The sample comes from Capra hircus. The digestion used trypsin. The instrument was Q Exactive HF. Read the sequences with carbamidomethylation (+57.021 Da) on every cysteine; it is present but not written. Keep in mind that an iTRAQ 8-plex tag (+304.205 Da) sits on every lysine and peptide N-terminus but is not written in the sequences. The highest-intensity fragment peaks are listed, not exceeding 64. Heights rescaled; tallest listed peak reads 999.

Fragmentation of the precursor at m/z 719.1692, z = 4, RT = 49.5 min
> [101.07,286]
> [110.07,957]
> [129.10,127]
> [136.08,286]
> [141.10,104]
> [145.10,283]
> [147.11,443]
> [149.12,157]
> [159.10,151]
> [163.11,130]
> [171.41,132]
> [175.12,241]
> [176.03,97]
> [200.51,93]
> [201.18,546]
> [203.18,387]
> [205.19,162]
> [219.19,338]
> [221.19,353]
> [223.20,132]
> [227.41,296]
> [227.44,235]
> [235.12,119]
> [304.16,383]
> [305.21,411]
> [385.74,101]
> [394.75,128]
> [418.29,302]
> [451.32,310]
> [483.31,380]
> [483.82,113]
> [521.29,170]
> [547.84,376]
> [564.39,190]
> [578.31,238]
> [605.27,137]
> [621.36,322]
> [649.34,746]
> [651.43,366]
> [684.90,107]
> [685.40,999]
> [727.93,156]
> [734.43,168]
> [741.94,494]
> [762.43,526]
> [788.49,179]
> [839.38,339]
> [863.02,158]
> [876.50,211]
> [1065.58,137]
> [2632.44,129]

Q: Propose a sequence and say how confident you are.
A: IKDEFQLLQAQYHSLK (99%)

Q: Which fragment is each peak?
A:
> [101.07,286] immonium Q
> [110.07,957] immonium H
> [129.10,127] ?
> [136.08,286] immonium Y
> [141.10,104] ?
> [145.10,283] ?
> [147.11,443] ?
> [149.12,157] ?
> [159.10,151] ?
> [163.11,130] ?
> [171.41,132] ?
> [175.12,241] ?
> [176.03,97] ?
> [200.51,93] ?
> [201.18,546] ?
> [203.18,387] ?
> [205.19,162] ?
> [219.19,338] ?
> [221.19,353] ?
> [223.20,132] ?
> [227.41,296] ?
> [227.44,235] ?
> [235.12,119] ?
> [304.16,383] ?
> [305.21,411] intact tag
> [385.74,101] y4-H2O^2
> [394.75,128] y4^2
> [418.29,302] b1
> [451.32,310] y1
> [483.31,380] b3^2
> [483.82,113] ?
> [521.29,170] ?
> [547.84,376] b4^2
> [564.39,190] y2
> [578.31,238] ?
> [605.27,137] ?
> [621.36,322] b5^2
> [649.34,746] ?
> [651.43,366] y3
> [684.90,107] ?
> [685.40,999] b6^2
> [727.93,156] ?
> [734.43,168] ?
> [741.94,494] b7^2
> [762.43,526] ?
> [788.49,179] y4
> [839.38,339] ?
> [863.02,158] ?
> [876.50,211] ?
> [1065.58,137] ?
> [2632.44,129] ?

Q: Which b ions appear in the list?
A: b1, b3, b4, b5, b6 and b7.

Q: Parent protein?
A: Groucho/TLE N-terminal Q-rich domain-containing protein (A0A8C2NRB2), residues 143 to 158 (other genes whose proteins hold it: 1).

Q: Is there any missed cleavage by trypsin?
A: 1 in total, after K2.